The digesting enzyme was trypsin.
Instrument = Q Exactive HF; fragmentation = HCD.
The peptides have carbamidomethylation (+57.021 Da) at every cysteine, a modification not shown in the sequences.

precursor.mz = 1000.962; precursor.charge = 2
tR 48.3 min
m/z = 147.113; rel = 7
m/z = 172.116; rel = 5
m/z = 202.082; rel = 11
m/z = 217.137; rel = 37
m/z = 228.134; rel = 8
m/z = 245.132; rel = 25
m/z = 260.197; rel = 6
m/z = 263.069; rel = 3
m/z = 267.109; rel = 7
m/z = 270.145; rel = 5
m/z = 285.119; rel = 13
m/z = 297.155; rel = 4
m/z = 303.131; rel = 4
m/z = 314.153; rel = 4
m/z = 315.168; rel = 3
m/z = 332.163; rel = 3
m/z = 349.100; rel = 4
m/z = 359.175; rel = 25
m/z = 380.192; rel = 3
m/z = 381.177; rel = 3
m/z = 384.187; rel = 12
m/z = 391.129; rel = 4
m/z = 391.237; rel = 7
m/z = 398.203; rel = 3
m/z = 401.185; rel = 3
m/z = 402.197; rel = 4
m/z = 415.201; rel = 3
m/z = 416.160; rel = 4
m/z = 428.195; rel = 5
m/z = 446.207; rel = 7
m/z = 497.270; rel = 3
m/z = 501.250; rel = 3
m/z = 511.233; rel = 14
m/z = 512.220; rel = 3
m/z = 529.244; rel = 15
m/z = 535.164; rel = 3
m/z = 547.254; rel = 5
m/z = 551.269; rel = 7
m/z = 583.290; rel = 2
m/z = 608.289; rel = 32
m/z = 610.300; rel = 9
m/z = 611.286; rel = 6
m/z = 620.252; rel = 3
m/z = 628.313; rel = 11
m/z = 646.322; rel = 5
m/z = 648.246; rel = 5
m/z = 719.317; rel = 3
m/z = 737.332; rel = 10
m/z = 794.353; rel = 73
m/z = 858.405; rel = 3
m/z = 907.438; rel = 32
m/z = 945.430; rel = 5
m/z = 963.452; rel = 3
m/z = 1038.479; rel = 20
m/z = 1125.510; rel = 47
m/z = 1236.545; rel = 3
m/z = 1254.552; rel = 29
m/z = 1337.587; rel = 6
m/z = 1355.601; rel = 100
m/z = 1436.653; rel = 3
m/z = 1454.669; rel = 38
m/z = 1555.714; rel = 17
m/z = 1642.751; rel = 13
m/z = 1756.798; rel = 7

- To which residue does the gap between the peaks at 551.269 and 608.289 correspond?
  Difference 57.020, in line with glycine (G) (residue mass 57.021).

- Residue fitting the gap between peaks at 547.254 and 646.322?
  A difference of 99.068 is observed; it matches valine (V), residue mass 99.068.

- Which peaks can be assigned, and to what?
  - y1 +K, 147.113
- y2 +I, 260.197
- y3 +M, 391.237
- y4 +C, 551.269
- y5 +G, 608.289
- y6 +E, 737.332
- y7 +G, 794.353
- y8 +I, 907.438
- y9 +M, 1038.479
- y10 +S, 1125.510
- y11 +E, 1254.552
- y12 +T, 1355.601
- y13 +V, 1454.669
- y14 +T, 1555.714
- y15 +S, 1642.751
- y16 +N, 1756.798
- b2 +ML, 245.132
- b3 +N, 359.175
- b4 +S, 446.207
- b5 +T, 547.254
- b6 +V, 646.322
- b9 +TES, 963.452
- y6-H2O, 719.317
- y9-NH3++, 511.233
- y11-H2O, 1236.545
- y12-H2O, 1337.587
- y13-H2O, 1436.653
- b4-H2O, 428.195
- b5-H2O, 529.244
- b6-H2O, 628.313
- b8-H2O, 858.405
- b9-H2O, 945.430
- a2, 217.137
- internal NS, 202.082
- internal LN, 228.134
- internal NST-H2O, 285.119
- internal LNS-H2O, 297.155
- internal NST, 303.131
- internal SMI-H2O, 314.153
- internal LNS, 315.168
- internal SMI, 332.163
- internal GCM, 349.100
- internal NSTV, 402.197

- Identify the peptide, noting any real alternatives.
  - MLNSTVTESMIGEGCMIK, very high, 99%

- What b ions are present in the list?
  b2, b3, b4, b5, b6 and b9.